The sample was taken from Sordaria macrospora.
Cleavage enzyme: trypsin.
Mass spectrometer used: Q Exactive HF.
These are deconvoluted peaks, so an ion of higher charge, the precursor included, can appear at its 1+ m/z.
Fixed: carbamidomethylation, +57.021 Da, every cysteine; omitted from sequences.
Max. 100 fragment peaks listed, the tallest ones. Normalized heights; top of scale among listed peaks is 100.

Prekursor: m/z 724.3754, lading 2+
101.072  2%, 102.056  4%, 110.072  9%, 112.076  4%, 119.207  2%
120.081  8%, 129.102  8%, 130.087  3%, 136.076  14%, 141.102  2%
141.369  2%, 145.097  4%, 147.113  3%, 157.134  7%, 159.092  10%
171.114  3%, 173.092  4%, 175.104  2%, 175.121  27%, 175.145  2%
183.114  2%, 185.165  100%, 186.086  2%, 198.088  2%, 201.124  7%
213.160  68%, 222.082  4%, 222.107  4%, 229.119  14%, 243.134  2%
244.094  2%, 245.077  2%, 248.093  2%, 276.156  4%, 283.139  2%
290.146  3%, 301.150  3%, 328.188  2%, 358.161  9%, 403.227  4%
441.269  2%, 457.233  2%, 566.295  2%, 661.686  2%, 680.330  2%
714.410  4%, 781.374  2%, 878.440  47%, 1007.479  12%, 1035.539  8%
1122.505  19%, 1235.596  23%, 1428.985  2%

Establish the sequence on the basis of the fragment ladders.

A precursor at m/z 724.3754 with charge 2+ means a neutral mass of 1446.736 Da.

y series, read from the C-terminus, starting from water plus a proton (19.018):
y1 175.121: +156.103 = R
y2 290.146: +115.025 = D
y3 403.227: +113.081 = L/I
y4 566.295: +163.068 = Y
y5 680.330: +114.035 = N
y6 781.374: +101.044 = T
y7 878.440: +97.066 = P
y8 1007.479: +129.039 = E
y9 1122.505: +115.026 = D
y10 1235.596: +113.091 = L/I
MH+ minus the last y ion: 212.15 = maybe L/I + V; order not shown

b series, reading in from the N-terminus, initial value a proton (1.007):
b2 213.160: +212.153 = maybe L/I + V; order not shown
b4 441.269: +228.109 = maybe D + L/I, or E + V, or M + P; order not shown

Reading, N- to C-terminus: [gap 212.153]LDEPTNYLDR (unresolved stretches are given as masses). L stands for leucine or isoleucine, which have the same mass.

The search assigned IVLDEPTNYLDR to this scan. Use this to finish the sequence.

IV accounts for the 212.153 gap (calc. 212.152).
Its calculated mass is 1446.735 Da, and the precursor gives 1446.736.

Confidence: very strong
Peak assignments:
102.06,immonium E
136.08,immonium Y
175.12,y1
185.17,a2
201.12,internal-LD-CO
213.16,b2
229.12,internal-LD
245.08,internal-DE
290.15,y2
328.19,internal-VLD
358.16,internal-LDE
403.23,y3
441.27,b4
457.23,internal-VLDE
566.30,y4
680.33,y5
781.37,y6
878.44,y7
1007.48,y8
1122.51,y9
1235.60,y10